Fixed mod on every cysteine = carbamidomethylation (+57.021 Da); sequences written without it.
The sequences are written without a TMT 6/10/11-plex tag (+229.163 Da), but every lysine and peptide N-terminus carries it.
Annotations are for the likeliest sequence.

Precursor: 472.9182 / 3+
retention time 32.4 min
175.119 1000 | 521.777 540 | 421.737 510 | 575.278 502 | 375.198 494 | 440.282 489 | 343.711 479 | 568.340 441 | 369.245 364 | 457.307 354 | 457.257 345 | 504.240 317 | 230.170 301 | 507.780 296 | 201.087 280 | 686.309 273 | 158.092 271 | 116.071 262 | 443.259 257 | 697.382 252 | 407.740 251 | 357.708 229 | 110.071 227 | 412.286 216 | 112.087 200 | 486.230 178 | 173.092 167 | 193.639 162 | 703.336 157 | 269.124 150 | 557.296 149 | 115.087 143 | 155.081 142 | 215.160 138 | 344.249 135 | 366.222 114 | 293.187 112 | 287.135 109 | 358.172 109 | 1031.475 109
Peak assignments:
112.087 → imm. R-NH3
158.092 → y1-NH3
173.092 → AE-CO internal
175.119 → y1
193.639 → b1++
201.087 → AE internal
230.170 → intact tag
287.135 → y2-NH3
293.187 → b3++
357.708 → b4++
358.172 → y3-NH3
375.198 → y3
421.737 → b5++
440.282 → b2-NH3
457.257 → b6++
457.307 → b2
486.230 → y4-H2O
504.240 → y4
521.777 → b7++
557.296 → b8++
568.340 → b3-NH3
575.278 → y5
686.309 → y6-NH3
697.382 → b4-NH3
703.336 → y6
1031.475 → y9
Proposed sequence: RAQQ[Deamidated]QAEAER (confident)
Modifications: deamidation on Q4 | Calculated mass: 1415.7320 Da | Precursor error: +0.5 ppm | Matched intensity: 72% | From protein: Plectin (PLEC, Q15149) | Taxon: Homo sapiens | Precursor neutral mass: 1415.733 Da

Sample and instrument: The sample under study is from Homo sapiens. Digestion protease: trypsin. Instrument for these spectra: Q Exactive.